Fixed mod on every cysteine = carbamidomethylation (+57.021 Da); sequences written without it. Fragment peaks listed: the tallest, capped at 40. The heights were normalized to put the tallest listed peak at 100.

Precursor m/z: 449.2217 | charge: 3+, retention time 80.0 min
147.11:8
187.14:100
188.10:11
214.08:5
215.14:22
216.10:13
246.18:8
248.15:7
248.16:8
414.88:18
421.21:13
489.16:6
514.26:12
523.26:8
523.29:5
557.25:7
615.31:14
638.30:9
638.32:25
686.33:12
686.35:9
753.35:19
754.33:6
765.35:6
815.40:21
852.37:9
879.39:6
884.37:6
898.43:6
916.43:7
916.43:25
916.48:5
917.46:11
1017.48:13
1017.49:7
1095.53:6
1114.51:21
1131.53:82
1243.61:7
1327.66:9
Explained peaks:
* 1131.53 = y10
* 916.43 = y8
* 215.14 = b2
* 815.40 = y7
* 1114.51 = y10-NH3
* 615.31 = y5
* 1017.48 = y9
* 216.10 = internal NT
* 514.26 = y4
* 686.35 = y6
* 248.16 = y2
* 557.25 = y10-H2O 2+
* 898.43 = y8-H2O
Assignment: TINTTEATHETK
Conf.: 0.99
Modified residues: none; Elemental formula: C55H92N16O23; Bond coverage: 8 of 11; Cleavage: one end was not made by the enzyme

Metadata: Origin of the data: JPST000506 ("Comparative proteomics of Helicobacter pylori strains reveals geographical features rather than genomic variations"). The sample: organism: Helicobacter pylori. Peptides were produced with trypsin as the protease.